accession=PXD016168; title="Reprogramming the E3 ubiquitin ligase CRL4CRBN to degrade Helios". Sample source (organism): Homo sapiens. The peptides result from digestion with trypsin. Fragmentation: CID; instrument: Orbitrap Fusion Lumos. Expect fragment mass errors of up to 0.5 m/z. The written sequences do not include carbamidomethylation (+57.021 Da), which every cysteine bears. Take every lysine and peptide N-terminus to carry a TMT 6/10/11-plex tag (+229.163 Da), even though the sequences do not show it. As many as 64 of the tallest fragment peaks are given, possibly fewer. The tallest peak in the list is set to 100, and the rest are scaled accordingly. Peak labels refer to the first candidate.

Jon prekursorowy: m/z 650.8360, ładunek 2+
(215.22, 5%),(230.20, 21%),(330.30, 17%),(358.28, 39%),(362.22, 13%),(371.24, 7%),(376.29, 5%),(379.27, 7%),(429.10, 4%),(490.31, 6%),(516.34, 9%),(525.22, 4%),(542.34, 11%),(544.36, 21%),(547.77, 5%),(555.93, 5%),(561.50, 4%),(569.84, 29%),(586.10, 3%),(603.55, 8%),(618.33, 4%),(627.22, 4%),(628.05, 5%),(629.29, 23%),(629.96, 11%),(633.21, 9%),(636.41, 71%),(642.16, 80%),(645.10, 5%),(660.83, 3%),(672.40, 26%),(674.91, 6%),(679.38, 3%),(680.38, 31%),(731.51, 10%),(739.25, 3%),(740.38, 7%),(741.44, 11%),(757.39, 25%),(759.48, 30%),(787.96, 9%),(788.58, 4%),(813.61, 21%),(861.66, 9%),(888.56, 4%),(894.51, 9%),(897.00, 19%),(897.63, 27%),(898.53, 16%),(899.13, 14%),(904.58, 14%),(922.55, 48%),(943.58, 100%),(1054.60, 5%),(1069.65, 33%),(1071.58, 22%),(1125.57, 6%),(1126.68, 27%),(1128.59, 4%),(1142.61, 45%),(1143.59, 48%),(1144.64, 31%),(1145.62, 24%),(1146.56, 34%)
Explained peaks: y2-NH3 (215.22) | a1 (330.30) | b1 (358.28) | y3-NH3 (362.22) | y3 (379.27) | a2 (516.34) | y4-NH3 (525.22) | y4 (542.34) | b2 (544.36) | y5 (629.29) | p-H2O^2+ (642.16) | b3 (672.40) | a4 (731.51) | y6-NH3 (740.38) | b4-H2O (741.44) | y6 (757.39) | b4 (759.48) | a5 (894.51) | b5-H2O (904.58) | b5 (922.55) | y7 (943.58) | b6 (1069.65) | b7 (1126.68)
Leading candidate: QWQSYFGR
Chance of being right: 99%
Competing matches: -
PTMs: only the fixed ones
Chemical formula: C58[13C]4H86N15[15N]O15
Precursor error: +0.9 ppm
Matched intensity: 49%
Organism: Homo sapiens
Precursor neutral mass: 1299.657 Da
Stretches of unproven order: none